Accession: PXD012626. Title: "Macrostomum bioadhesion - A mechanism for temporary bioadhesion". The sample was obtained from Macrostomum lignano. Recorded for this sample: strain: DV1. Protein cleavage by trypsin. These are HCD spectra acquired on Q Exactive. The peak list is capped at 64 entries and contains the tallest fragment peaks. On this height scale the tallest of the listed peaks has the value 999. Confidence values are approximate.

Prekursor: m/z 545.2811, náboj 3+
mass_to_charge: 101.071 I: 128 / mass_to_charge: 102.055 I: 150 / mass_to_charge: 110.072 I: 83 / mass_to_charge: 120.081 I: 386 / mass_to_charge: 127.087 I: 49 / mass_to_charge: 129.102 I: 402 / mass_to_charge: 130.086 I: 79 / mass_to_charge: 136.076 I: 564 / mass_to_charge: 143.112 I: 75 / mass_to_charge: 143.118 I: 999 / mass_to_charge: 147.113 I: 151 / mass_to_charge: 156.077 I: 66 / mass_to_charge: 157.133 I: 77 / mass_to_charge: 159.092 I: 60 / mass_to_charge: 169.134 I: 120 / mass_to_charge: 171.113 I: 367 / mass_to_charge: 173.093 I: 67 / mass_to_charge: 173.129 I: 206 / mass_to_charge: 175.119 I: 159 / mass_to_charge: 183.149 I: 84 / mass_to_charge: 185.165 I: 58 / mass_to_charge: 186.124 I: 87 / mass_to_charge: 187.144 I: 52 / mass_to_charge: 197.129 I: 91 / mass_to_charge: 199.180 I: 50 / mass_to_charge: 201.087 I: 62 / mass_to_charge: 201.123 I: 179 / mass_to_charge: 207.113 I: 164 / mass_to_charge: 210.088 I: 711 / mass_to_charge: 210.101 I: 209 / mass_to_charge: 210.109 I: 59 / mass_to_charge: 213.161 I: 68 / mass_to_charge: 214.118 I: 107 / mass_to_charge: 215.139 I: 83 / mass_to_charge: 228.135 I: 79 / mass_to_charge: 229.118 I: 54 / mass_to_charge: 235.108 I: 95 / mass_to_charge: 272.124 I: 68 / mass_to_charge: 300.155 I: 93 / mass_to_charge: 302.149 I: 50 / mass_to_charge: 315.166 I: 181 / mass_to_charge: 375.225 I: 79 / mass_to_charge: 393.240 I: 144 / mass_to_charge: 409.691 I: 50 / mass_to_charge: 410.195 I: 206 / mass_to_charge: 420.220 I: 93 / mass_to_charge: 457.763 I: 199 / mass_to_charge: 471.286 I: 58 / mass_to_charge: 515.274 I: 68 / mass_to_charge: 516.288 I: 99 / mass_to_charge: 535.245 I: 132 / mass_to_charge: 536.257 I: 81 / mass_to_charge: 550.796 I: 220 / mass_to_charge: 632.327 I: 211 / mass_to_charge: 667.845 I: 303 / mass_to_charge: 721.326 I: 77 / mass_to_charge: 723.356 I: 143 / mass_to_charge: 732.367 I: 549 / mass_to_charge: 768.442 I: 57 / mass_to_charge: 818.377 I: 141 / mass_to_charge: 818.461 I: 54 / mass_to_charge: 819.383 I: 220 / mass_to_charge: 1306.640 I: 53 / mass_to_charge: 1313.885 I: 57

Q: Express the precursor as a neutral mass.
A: 1632.821 Da [(m/z − 1.00728) × 3].

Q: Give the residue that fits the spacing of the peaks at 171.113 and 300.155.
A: Gap 129.042: glutamate (E), residue mass 129.043.

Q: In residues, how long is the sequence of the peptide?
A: Its length is 15 residues.

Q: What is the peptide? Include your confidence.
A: AVEAYADEIRNLGGR, 99%

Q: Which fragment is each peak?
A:
ion	m/z
imm(E)	102.055
imm(Y)	136.076
a2	143.118
b2	171.113
internal EA-CO	173.093
y1	175.119
internal EA	201.087
internal VE-CO	201.123
internal AY-CO	207.113
internal NL	228.135
internal VE	229.118
internal AY	235.108
b3	300.155
y7++	393.240
y8++	457.763
y9++	515.274
y5	516.288
y10++	550.796
y11++	632.327
y12++	667.845
y13-H2O++	723.356
y13++	732.367
y7-NH3	768.442

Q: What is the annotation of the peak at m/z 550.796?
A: m/z 550.796 is due to y10++, that is, the last 10 residues (ADEIRNLGGR), charge 2+.

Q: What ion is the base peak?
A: m/z 143.118, ion a2, the first 2 residues (AV), charge 1+, minus CO.